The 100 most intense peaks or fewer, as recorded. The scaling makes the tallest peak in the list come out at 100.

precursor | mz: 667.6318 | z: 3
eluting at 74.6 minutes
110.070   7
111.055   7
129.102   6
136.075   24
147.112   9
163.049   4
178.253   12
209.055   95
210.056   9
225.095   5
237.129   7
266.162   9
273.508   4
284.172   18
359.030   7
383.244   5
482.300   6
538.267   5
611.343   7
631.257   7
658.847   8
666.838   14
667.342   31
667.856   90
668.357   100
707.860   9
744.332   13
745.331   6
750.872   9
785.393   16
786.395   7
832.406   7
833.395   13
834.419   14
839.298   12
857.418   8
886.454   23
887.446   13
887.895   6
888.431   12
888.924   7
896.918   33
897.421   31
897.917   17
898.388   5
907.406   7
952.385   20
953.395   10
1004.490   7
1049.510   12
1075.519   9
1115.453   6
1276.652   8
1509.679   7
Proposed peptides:
1) ADYESHNLYTC[Propionamide]EVVHK plus a sodium ion in place of a proton (+21.982 Da), site not determined [0.40]
Measured neutral mass: 1999.874 Da
Peak identities: 209.055 is b(2), 896.918 is y(14)^2+, 897.421 is y(14)^2+ 13C, 136.075 is Y immonium, 886.454 is y(7), 952.385 is b(8), 284.172 is y(2), 897.917 is y(14)^2+ 13C2, 785.393 is y(6), 839.298 is b(7), 1049.510 is y(8), 953.395 is b(8) 13C, 147.112 is y(1), 266.162 is y(2)-H2O, 750.872 is y(12)^2+, 210.056 is b(2) 13C, 1276.652 is y(10), 611.343 is y(5), 110.070 is H immonium, 786.395 is y(6) 13C, 1115.453 is b(9), 129.102 is y(1)-H2O, 482.300 is y(4), 383.244 is y(3)

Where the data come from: Proteolytic enzyme: trypsin. Fragmented by HCD.